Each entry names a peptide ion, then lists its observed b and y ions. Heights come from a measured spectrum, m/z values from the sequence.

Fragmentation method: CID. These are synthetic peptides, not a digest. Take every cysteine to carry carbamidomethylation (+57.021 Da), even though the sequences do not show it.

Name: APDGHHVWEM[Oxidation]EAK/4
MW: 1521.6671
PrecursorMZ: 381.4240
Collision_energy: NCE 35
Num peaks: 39
147.113 43 y1
169.097 51 b2
174.100 5 y3(2+)
218.150 216 y2
238.782 11 b7(3+)
239.606 26 b5(2+)
247.618 81 y4(2+)
284.124 49 b3
300.809 308 b8(3+)
308.135 63 b6(2+)
312.139 33 y5(2+)
341.146 13 b4
343.823 373 b9(3+)
347.193 486 y3
349.164 38 y8(3+)
357.670 115 b7(2+)
392.835 518 b10(3+)
394.850 15 y9(3+)
405.179 38 y6(2+)
435.849 213 b11(3+)
450.709 390 b8(2+)
452.200 224 y11(3+)
454.713 45 y7(2+)
459.528 85 b12(3+)
478.204 23 b5
484.551 999 y12(3+)
494.228 222 y4
515.230 522 b9(2+)
523.242 27 y8(2+)
588.748 165 b10(2+)
615.263 18 b6
620.282 7 y10(2+)
623.271 52 y5
653.269 65 b11(2+)
677.796 5 y11(2+)
714.332 10 b7
726.322 1 y12(2+)
809.350 8 y6
900.411 1 b8

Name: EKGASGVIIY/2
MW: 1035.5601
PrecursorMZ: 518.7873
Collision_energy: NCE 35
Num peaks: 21
182.081 730 y1
237.121 3 b5(2+)
258.145 39 b2
295.165 486 y2
315.166 6 b3
371.708 190 b8(2+)
386.203 46 b4
408.249 247 y3
428.250 740 b9(2+)
454.266 60 y9(2+)
473.235 68 b5
507.318 32 y4
530.257 4 b6
564.339 45 y5
629.325 175 b7
651.371 47 y6
722.408 7 y7
742.409 762 b8
779.430 132 y8
855.493 999 b9
907.525 180 y9

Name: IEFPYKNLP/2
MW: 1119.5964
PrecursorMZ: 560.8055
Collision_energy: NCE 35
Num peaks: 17
229.155 92 y2
243.134 334 b2
343.198 22 y3
366.208 20 y6(2+)
390.202 232 b3
439.742 79 y7(2+)
471.293 62 y4
503.274 602 b8(2+)
504.263 96 y8(2+)
634.356 8 y5
650.318 10 b5
731.409 360 y6
778.413 26 b6
878.477 327 y7
892.456 105 b7
1005.540 999 b8
1007.520 83 y8

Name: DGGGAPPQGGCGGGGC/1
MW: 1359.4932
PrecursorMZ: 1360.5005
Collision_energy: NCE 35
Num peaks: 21
407.134 1 y5
455.188 1 b6
552.241 1 b7
567.165 3 y6
624.186 5 y7
680.300 11 b8
681.208 24 y8
737.321 10 b9
794.343 7 b10
809.266 10 y9
906.319 38 y10
954.373 26 b11
1003.372 999 y11
1011.395 13 b12
1068.416 24 b13
1074.409 34 y12
1125.438 27 b14
1131.431 25 y13
1182.459 43 b15
1188.452 41 y14
1245.474 18 y15

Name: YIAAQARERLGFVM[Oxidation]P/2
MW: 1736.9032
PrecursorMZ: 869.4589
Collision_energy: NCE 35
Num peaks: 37
263.106 21 y2
277.155 47 b2
348.192 59 b3
362.174 11 y3
419.229 32 b4
452.238 9 b8(2+)
482.750 7 y8(2+)
509.243 14 y4
530.288 172 b9(2+)
547.287 25 b5
560.800 4 y9(2+)
566.264 9 y5
586.830 59 b10(2+)
596.319 38 y10(2+)
615.341 96 b11(2+)
618.325 34 b6
660.348 23 y11(2+)
679.348 33 y6
688.875 150 b12(2+)
695.867 34 y12(2+)
731.385 100 y13(2+)
738.410 620 b13(2+)
774.426 171 b7
787.927 26 y14(2+)
811.927 999 b14(2+)
835.449 315 y7
903.468 516 b8
964.492 113 y8
1059.569 158 b9
1120.593 10 y9
1172.653 11 b10
1191.630 20 y10
1229.675 12 b11
1319.689 6 y11
1376.743 8 b12
1461.763 6 y13
1475.812 16 b13

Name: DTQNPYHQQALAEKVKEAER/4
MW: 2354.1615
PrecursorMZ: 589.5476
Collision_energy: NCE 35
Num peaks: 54
175.119 8 y1
188.103 1 y3(2+)
217.082 31 b2
252.624 2 y4(2+)
287.171 2 y7(3+)
304.162 4 y2
316.672 4 y5(2+)
330.186 2 y8(3+)
345.140 11 b3
353.865 3 y9(3+)
366.206 11 y6(2+)
375.199 10 y3
391.559 11 y10(3+)
415.238 2 y11(3+)
430.253 29 y7(2+)
457.925 5 y12(3+)
459.183 55 b4
492.712 9 b8(2+)
494.775 51 y8(2+)
500.611 19 y13(3+)
504.241 23 y4
530.293 53 y9(2+)
542.262 21 b14(3+)
556.741 57 b9(2+)
575.285 67 b15(3+)
592.260 2 b10(2+)
600.651 55 y15(3+)
622.354 86 y11(2+)
632.336 20 y5
633.002 999 y16(3+)
648.802 27 b11(2+)
660.997 6 b17(3+)
684.321 8 b12(2+)
686.383 48 y12(2+)
719.299 7 b6
727.691 11 b19(3+)
731.405 30 y6
747.385 7 y19(3+)
748.842 8 b13(2+)
818.942 28 y14(2+)
856.358 8 b7
859.500 4 y7
862.424 4 b15(2+)
900.474 2 y15(2+)
926.471 3 b16(2+)
949.000 8 y16(2+)
984.417 1 b8
988.542 1 y8
1026.511 1 b18(2+)
1059.579 1 y9
1112.476 1 b9
1120.575 1 y19(2+)
1183.513 2 b10
1367.634 1 b12

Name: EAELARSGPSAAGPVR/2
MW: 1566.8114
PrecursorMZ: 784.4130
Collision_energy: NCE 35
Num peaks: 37
274.187 4 y2
330.130 34 b3
371.240 37 y3
377.714 8 y8(2+)
406.225 8 y9(2+)
428.262 88 y4
443.214 12 b4
456.233 12 b9(2+)
499.299 94 y5
514.251 18 b5
527.791 31 y11(2+)
535.267 13 b11(2+)
563.310 27 y12(2+)
570.336 62 y6
599.297 19 b13(2+)
619.852 864 y13(2+)
657.368 60 y7
670.352 153 b6
684.373 64 y14(2+)
697.357 26 b15(2+)
719.892 999 y15(2+)
754.421 320 y8
757.384 90 b7
811.442 228 y9
814.405 63 b8
898.474 452 y10
911.458 13 b9
998.490 35 b10
1054.575 8 y11
1069.527 100 b11
1125.612 10 y12
1140.564 126 b12
1197.586 146 b13
1238.696 5 y13
1294.639 11 b14
1367.739 18 y14
1393.707 161 b15